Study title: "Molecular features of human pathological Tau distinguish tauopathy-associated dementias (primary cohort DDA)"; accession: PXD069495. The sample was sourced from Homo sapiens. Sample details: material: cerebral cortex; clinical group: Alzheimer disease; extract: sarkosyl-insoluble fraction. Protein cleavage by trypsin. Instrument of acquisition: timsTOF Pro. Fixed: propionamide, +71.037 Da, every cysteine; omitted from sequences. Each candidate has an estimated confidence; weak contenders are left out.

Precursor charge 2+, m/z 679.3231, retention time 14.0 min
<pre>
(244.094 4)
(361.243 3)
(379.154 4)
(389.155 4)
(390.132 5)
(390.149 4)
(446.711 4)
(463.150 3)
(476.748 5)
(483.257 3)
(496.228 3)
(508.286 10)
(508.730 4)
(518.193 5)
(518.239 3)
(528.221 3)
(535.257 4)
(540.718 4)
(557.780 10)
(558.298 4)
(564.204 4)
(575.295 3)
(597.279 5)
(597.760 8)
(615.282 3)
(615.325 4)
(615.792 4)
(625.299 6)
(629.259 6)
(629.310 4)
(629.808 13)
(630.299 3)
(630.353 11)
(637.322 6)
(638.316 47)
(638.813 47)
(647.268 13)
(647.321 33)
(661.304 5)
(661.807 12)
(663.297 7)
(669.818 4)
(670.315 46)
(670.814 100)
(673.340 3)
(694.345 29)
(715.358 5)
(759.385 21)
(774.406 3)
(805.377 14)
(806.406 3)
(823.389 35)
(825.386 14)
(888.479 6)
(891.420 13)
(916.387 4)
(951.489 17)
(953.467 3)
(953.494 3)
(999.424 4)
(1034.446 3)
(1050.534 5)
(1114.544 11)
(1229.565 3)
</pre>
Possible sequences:
1. QDYKEGEM(+15.99)TLK (almost certain, 99%)
Elemental formula: C57H92N14O22S
Theoretical neutral mass: 1356.6231 Da
Intensity explained: 57%
Cleavages seen: 8 of 10
Protein's organism: Homo sapiens
Observed mass: 1356.632 Da
What each peak is: 670.814 (precursor-NH3++); 670.315 (precursor-H2O++); 823.389 (y7); 647.321 (precursor-CH4SO++); 694.345 (y6); 759.385 (y7-CH4SO); 951.489 (y8); 805.377 (y7-H2O); 647.268 (b5-NH3); 1114.544 (y9); 508.286 (y4); 557.780 (y9++); 597.760 (b10-NH3++); 637.322 (y5); 390.132 (b3-NH3); 244.094 (b2); 379.154 (a3); 540.718 (b9-H2O++); 535.257 (b4); 463.150 (int(EGEM(+15.99))); 361.243 (y3); 1034.446 (b9-CH4SO); 615.282 (y10++); 1229.565 (y10)